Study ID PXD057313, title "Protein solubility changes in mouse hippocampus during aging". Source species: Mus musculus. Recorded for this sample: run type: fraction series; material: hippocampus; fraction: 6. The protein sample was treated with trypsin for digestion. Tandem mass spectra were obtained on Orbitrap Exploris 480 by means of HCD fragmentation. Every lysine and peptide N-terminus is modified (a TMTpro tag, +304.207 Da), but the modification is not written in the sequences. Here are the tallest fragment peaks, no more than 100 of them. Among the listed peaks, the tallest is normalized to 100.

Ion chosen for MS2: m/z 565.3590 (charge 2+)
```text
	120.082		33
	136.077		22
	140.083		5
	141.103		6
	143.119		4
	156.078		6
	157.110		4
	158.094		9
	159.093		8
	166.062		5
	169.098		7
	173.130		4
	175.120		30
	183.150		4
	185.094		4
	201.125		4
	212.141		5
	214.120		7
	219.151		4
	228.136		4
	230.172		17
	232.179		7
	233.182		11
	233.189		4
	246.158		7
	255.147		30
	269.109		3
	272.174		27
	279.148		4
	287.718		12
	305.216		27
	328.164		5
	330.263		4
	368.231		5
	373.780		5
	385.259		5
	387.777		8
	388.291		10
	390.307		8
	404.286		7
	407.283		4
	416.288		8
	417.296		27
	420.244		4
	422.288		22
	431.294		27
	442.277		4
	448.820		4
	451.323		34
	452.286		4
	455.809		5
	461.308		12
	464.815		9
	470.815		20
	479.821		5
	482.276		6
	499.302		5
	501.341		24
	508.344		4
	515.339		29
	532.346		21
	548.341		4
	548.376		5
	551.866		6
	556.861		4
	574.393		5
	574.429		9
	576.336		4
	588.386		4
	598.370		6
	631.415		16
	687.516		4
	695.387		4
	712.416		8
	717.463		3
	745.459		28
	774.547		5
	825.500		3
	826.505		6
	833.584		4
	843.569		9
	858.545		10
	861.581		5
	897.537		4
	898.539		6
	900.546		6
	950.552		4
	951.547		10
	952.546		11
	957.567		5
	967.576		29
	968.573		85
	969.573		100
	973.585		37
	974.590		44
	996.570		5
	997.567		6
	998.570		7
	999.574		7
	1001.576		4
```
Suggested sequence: LNVNLPR
Estimated confidence: confident, 99%
Modified residues: only the fixed ones
Chemical formula: C44[13C]7H89N13[15N]2O13
Monoisotopic mass: 1128.6940 Da
Error: +8.4 ppm
Matched intensity: 21%
Backbone bonds with an ion: 6 of 6
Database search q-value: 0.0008
Ion assignments: y1-H2O = 157.110, y1-NH3 = 158.094, y1 = 175.120, y2-NH3 = 255.147, y2 = 272.174, tag ion = 305.216, y3-NH3 = 368.231, y3 = 385.259, a1 = 390.307, y4-NH3 = 482.276, y4 = 499.302, b2 = 532.346, y5 = 598.370, b3 = 631.415, y6-NH3 = 695.387, y6 = 712.416, a4 = 717.463, b4 = 745.459, b5 = 858.545